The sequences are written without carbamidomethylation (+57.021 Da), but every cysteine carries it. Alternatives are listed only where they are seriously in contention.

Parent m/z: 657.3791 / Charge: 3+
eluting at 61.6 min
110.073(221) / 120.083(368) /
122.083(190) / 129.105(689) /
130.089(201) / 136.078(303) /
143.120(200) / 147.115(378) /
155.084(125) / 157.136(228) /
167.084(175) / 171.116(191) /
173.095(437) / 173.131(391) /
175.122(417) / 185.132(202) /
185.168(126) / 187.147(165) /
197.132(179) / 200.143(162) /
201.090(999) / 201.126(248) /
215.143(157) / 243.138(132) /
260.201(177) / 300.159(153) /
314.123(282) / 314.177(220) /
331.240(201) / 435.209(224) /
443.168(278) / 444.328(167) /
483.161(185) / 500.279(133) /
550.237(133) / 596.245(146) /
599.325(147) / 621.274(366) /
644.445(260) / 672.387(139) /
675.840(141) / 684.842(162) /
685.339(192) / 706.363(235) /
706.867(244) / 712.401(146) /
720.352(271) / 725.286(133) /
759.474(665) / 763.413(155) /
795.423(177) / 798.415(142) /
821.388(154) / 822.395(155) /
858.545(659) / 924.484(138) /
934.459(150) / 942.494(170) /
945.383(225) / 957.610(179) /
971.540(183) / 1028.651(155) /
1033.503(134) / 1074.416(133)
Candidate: AELADVLTEAVVDSILAIK, very strong, 99%
Mods: none; Elemental formula: C88H152N20O30; Mass error: +8.7 ppm; Matched intensity: 39%; From protein: T-complex protein 1 subunit zeta (CCT6A, P40227); Species: Homo sapiens; Neutral mass: 1969.115 Da
What each peak is: [(147.115, "y(1) +K"), (260.201, "y(2) +I"), (331.240, "y(3) +A"), (444.328, "y(4) +L"), (644.445, "y(6) +SI"), (759.474, "y(7) +D"), (858.545, "y(8) +V"), (957.610, "y(9) +V"), (1028.651, "y(10) +A"), (201.090, "b(2) +AE"), (314.177, "b(3) +L"), (712.401, "b(7)"), (942.494, "b(9) +TE"), (129.105, "y(1)-H2O"), (130.089, "y(1)-NH3"), (924.484, "b(9)-H2O"), (173.095, "a(2)"), (300.159, "internal LAD")]

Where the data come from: Biological source: Homo sapiens. Dissociation method: HCD.